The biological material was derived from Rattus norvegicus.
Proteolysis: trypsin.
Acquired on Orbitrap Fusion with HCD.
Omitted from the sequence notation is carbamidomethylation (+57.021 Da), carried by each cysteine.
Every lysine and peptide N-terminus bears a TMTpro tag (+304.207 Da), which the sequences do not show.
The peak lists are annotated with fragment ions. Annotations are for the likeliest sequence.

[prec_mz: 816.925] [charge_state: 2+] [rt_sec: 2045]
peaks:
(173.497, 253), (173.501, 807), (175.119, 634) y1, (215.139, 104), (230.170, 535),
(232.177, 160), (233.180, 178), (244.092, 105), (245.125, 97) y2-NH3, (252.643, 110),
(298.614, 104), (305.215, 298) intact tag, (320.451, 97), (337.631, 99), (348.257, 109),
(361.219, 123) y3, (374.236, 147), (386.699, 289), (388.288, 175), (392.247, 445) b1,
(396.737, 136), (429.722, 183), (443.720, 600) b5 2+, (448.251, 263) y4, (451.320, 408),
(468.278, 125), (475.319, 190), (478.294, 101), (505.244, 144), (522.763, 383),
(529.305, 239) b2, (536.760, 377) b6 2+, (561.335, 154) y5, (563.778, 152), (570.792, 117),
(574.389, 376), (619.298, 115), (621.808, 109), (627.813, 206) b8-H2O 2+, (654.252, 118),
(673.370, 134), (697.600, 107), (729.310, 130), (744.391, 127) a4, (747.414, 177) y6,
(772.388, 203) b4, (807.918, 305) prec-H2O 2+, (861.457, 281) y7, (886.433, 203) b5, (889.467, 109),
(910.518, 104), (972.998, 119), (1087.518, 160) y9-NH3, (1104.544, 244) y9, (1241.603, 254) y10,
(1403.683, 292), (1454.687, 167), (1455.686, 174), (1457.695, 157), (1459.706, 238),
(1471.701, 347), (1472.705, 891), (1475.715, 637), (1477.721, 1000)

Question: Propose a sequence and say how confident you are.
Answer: SHNENWLSVSR - very high